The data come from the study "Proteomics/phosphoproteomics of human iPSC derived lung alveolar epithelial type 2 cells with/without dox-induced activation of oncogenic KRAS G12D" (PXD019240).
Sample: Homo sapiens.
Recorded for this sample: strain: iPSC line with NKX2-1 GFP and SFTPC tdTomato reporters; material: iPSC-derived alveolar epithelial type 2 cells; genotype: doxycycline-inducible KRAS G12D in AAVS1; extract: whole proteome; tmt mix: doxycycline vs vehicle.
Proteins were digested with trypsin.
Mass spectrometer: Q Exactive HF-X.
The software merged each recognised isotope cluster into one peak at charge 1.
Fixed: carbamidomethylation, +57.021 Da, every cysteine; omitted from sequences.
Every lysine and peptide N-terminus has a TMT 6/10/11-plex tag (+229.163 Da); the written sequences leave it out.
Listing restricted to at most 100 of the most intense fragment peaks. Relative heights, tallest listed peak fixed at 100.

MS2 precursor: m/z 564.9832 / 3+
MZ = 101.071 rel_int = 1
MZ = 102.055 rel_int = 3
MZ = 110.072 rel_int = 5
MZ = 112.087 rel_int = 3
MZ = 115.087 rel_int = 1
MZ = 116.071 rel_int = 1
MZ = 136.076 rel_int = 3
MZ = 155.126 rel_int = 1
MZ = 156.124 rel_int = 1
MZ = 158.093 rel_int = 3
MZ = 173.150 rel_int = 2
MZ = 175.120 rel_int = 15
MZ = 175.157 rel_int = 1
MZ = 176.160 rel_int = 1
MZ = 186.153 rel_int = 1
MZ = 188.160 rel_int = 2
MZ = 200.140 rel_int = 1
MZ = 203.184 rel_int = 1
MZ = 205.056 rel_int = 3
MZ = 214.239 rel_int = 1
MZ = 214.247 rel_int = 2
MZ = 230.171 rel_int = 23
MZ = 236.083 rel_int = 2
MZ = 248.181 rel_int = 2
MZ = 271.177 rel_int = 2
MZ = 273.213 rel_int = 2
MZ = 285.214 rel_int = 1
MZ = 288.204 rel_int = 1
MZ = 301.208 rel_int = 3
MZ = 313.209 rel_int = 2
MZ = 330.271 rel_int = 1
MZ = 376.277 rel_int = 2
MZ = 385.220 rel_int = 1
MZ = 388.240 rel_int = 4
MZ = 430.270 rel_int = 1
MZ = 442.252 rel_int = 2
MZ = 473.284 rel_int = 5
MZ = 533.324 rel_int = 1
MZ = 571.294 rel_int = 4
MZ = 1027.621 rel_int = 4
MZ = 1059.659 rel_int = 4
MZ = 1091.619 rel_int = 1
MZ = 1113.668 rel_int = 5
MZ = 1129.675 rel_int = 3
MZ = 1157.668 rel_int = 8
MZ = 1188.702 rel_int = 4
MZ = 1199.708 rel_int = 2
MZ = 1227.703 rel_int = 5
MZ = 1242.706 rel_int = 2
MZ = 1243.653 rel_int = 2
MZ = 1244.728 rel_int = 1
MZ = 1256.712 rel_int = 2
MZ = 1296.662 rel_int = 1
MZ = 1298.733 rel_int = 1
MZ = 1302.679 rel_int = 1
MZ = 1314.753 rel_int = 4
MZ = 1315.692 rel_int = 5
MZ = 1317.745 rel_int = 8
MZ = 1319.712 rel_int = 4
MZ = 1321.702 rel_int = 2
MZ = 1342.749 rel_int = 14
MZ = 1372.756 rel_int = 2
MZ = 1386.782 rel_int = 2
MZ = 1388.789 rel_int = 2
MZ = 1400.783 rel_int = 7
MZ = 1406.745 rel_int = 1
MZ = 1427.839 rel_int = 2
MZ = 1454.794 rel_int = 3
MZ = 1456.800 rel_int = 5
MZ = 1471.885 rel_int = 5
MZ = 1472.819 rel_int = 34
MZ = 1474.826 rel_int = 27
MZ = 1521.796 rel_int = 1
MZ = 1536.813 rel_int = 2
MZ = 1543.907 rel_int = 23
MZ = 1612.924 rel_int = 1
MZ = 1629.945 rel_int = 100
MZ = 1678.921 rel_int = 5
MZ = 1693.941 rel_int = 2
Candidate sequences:
  M[Oxidation]EEVKEANIR (highly likely, 90%)
Mods: oxidation on M1; Formula: C66[13C]8H127N17[15N]2O23S; Precursor mass error: -0.3 ppm; Matched intensity: 17%; Cleavages seen: 4 of 9; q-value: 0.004; From protein: Poly [ADP-ribose] polymerase 1 (PARP1, P09874); Location: 443-452; Organism: Homo sapiens
Assignments: {"cleaved tag": 230.171, "y1": 175.120, "y4": 473.284, "b7-CH4SO": 1227.703, "b5-CH4SO": 1027.621, "b3-CH4SO": 571.294, "imm E": 102.055, "imm R-NH3": 112.087, "y1-NH3": 158.093, "b2-CH4SO": 442.252, "y2-NH3": 271.177, "y2": 288.204, "y3-NH3": 385.220, "y9-H2O": 1298.733, "b5": 1091.619}